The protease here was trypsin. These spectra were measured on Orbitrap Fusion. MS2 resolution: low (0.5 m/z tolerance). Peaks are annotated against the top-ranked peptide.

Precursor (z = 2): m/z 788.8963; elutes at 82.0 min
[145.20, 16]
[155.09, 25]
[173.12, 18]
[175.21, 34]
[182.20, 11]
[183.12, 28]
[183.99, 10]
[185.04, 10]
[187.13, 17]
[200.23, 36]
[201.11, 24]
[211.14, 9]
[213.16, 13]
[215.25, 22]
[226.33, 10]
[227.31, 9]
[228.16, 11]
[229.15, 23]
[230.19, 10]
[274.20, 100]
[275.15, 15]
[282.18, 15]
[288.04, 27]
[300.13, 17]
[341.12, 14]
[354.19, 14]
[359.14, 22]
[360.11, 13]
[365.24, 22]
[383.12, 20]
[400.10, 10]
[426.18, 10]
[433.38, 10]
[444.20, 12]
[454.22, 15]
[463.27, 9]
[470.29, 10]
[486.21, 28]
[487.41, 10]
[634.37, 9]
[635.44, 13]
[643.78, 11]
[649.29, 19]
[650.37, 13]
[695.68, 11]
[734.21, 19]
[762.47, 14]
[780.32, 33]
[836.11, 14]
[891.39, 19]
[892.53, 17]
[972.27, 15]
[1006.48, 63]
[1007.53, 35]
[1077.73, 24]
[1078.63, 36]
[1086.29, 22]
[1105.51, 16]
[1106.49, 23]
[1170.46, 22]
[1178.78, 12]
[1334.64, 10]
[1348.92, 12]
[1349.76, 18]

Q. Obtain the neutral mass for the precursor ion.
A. Computed: 1575.778 Da. Method: (m/z − 1.00728) × 2.

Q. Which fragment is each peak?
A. 175.21 -> y1 | 274.20 -> y2 | 486.21 -> y4 | 649.29 -> y5 | 762.47 -> y6 | 891.39 -> y7 | 1006.48 -> y8 | 1105.51 -> y9 | 173.12 -> b2 | 359.14 -> b4 | 155.09 -> b2-H2O | 341.12 -> b4-H2O | 454.22 -> b5-H2O | 1170.46 -> b11-H2O | 145.20 -> a2 | 444.20 -> a5 | 780.32 -> precursor-H2O 2+ | 487.41 -> y4 isotope | 1007.53 -> y8 isotope

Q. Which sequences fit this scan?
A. ATADLVDEIYPDVR
Posterior probability: 99%
Could also be: none

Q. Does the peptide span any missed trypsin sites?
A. None were missed.